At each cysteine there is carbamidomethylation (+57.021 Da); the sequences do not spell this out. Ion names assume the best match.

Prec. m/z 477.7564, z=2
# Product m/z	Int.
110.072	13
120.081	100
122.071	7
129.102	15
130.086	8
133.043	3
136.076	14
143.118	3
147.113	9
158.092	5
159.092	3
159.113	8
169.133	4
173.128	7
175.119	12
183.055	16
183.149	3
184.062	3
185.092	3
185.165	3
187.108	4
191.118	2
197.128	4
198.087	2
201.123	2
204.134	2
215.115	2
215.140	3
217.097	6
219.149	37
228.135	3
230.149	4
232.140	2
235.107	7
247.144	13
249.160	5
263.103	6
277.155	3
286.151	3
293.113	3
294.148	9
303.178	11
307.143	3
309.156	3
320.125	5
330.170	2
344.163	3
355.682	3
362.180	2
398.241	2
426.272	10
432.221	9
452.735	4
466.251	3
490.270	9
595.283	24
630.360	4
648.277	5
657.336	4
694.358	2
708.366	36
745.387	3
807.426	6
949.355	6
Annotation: y(1) at 175.119, y(2) at 232.140, y(3) at 303.178, y(4) at 432.221, y(5) at 595.283, y(6) at 708.366, b(2) at 247.144, y(1)-NH3 at 158.092, y(2)-NH3 at 215.115, y(3)-NH3 at 286.151, a(2) at 219.149, int. IY-CO at 249.160, int. IY at 277.155, int. YE at 293.113, immonium F at 120.081, immonium Y at 136.076
Putative IDs:
* FVIYEAGR: 0.99
Calculated mass: 953.4971 Da | Share of listed intensity explained: 54% | Cleavages seen: 6 of 7 | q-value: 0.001 | Precursor neutral mass: 953.498 Da | Residues the ladder does not order: F1-V2

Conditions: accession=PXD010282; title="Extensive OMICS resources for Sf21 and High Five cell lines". Species listed for the study: Spodoptera frugiperda and Trichoplusia ni. The sample: strain: Sf21; material: cells; extract: tryptic peptides, high pH reversed-phase prefractionated; method: MaxQuant Andromeda peak list, HCD FTMS. Digestion was done with trypsin. Where isotope peaks gave a fragment's charge, it was converted to its singly charged m/z.